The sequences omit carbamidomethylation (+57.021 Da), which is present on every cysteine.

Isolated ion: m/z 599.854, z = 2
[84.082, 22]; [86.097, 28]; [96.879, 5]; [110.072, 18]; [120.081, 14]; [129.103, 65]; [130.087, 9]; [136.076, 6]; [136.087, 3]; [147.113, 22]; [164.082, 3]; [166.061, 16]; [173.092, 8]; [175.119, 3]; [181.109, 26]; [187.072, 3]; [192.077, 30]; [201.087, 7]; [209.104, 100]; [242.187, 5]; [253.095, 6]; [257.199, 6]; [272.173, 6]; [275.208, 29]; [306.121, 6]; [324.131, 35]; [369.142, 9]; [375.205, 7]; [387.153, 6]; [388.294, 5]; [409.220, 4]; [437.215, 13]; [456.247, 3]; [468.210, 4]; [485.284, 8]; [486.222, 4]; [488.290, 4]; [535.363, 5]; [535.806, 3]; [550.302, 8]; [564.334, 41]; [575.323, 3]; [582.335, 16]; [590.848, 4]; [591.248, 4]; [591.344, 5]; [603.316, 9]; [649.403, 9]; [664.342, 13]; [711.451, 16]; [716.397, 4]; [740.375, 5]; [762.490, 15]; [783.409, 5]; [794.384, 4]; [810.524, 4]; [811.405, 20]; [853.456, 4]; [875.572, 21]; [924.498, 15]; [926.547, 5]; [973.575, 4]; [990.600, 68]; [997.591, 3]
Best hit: AHDLLNFIKK 0.99
Mods: none; Calculated mass: 1197.6870 Da; Protein match: 5'-3' exoribonuclease 1 (XRN1, P22147); Protein's organism: Saccharomyces cerevisiae; Stretches of unproven order: none
Peak assignments: 209.10 is b2 | 990.60 is y8 | 129.10 is y1-H2O | 564.33 is y9 2+ | 324.13 is b3 | 275.21 is y2 | 86.10 is Imm-L/I | 181.11 is a2 | 147.11 is y1 | 84.08 is Imm-K-NH3 | 875.57 is y7 | 811.41 is b7 | 110.07 is Imm-H | 924.50 is b8 | 762.49 is y6 | 120.08 is Imm-F | 437.22 is b4 | 664.34 is b6 | 649.40 is y5 | 130.09 is y1-NH3 | 550.30 is b5 | 375.21 is int LNF | 253.10 is int HD | 257.20 is y2-H2O | 306.12 is b3-H2O | 388.29 is y3 | 535.36 is y4 | 591.34 is precursor-NH3 2+ | 242.19 is int IK | 590.85 is precursor-H2O 2+ | 488.29 is int LLNF | 794.38 is b7-NH3 | 973.58 is y8-NH3 | 409.22 is a4 | 456.25 is int DLLN

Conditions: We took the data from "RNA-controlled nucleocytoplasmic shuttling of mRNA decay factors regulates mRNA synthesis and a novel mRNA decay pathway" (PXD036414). The material is from Saccharomyces cerevisiae. Experimental condition: treatment: anti-FLAG pull-down (bait Xrn1-FLAG); extract: SDS-PAGE in-gel tryptic digest. Protein cleavage by trypsin. Fragmentation: HCD; instrument: Q Exactive.